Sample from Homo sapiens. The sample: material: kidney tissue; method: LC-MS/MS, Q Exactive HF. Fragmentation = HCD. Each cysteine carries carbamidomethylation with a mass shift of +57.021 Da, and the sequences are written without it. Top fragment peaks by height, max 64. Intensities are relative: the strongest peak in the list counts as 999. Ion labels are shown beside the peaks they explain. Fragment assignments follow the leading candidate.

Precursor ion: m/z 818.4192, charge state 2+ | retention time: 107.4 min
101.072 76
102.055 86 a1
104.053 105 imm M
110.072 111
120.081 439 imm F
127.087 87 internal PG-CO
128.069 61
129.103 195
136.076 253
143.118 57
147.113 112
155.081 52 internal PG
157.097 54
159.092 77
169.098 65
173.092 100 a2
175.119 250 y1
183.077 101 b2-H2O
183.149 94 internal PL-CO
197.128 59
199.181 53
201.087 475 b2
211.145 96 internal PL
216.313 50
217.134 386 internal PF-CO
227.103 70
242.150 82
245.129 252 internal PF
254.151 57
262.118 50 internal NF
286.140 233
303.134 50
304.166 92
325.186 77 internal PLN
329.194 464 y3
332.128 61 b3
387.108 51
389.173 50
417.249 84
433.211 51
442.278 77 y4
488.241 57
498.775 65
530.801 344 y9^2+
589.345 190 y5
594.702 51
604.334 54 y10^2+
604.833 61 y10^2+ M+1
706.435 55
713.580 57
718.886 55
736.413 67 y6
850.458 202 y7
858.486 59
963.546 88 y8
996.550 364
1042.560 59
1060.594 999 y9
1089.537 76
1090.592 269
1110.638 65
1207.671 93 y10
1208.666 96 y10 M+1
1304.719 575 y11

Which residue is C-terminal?
R, that is, arginine.

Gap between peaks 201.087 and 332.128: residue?
The separation is 131.041, consistent with methionine (M) at residue mass 131.040.

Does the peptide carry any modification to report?
No reportable modification.

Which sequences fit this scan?
EAMPFPLNFFLPGR
How sure: almost certain, 99%